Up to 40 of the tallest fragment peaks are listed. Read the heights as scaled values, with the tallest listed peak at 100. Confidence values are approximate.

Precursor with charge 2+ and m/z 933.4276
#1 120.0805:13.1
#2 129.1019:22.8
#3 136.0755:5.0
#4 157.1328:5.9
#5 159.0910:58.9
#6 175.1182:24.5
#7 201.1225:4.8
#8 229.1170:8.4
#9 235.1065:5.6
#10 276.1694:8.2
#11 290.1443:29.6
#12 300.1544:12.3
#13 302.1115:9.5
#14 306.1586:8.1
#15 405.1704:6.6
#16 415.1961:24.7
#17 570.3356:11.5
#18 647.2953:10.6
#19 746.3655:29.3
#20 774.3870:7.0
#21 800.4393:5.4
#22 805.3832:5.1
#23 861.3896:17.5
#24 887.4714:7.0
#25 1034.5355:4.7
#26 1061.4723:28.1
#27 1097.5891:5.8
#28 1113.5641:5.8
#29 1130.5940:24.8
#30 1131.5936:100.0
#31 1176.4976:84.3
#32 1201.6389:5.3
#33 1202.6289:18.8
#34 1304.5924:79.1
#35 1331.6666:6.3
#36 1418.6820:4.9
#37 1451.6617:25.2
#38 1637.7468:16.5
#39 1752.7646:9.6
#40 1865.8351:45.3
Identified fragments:
175.12 y1+
290.14 y2+
405.17 y3+
647.30 y5+
746.37 y6+
861.39 y7+
1061.47 y9+
1176.50 y10+
1304.59 y11+
1451.66 y12+
1637.75 y13+
1752.76 y14+
229.12 b2+
415.20 b3+
805.38 b6+
201.12 a2+
276.17 internal FK
302.11 internal DW
120.08 imm F
159.09 imm W
Possible identities:
1) IDWFKDEADVLEDDR | confident
Chemical formula: C82H120N20O30
Calculated mass: 1864.8479 Da
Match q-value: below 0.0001
Protein's organism: Mus musculus
Measured neutral mass: 1864.841 Da
Order not fixed by the main ion series: E7-A8, L11-E12

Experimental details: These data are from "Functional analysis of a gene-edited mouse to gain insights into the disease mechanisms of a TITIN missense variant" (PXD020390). The sample is from Mus musculus. Heart proteins fractionated into myofilament and cytoplasmic fractions; digestion on S-Trap 96-well plates following the manufacturer's protocol; LC-MS/MS on a Q Exactive. The sample: material: heart. Digestion was done with trypsin. Spectra were acquired on Q Exactive.